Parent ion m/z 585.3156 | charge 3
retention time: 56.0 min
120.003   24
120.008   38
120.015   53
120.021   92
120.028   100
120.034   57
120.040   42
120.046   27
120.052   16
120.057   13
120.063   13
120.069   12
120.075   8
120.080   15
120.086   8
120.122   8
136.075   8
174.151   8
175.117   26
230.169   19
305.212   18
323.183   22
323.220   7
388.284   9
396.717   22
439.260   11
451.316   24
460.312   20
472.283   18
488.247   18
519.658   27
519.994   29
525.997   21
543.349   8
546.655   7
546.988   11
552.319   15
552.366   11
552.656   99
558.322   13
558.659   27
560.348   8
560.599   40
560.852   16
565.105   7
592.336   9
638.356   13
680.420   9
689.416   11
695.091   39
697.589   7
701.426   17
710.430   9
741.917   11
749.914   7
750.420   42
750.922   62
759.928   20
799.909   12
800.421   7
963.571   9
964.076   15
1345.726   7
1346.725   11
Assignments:
m/z 451.32: y1 +K[TMTpro]
m/z 552.37: y2 +T
m/z 680.42: y3 +Q
m/z 558.32: b2-H2O
m/z 323.18: b3-H3PO4²⁺
m/z 396.72: b4-H3PO4²⁺
m/z 552.66: parent-H3PO4³⁺
m/z 120.08: Imm-F
m/z 305.21: whole tag
Potential peptides:
#1 [TMTpro]-RDS[Phospho]FLAQTK[TMTpro] (98%)
Calculated mass: 1752.9421 Da
Matched intensity: 17%
Bond coverage: 3 of 8
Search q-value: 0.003
Observed mass: 1752.925 Da

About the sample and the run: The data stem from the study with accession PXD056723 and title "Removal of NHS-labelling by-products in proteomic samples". The study's record names Homo sapiens and Bos taurus. Sample conditions: strain: Expi293; material: cell line tryptic peptides; treatment: pooled quench conditions; extract: phosphopeptide enriched (Zr IMAC); pooled channels: Tris, hydroxylamine, methylamine quench. Cleavage enzyme: trypsin. MS/MS on Orbitrap Ascend, fragmentation by HCD.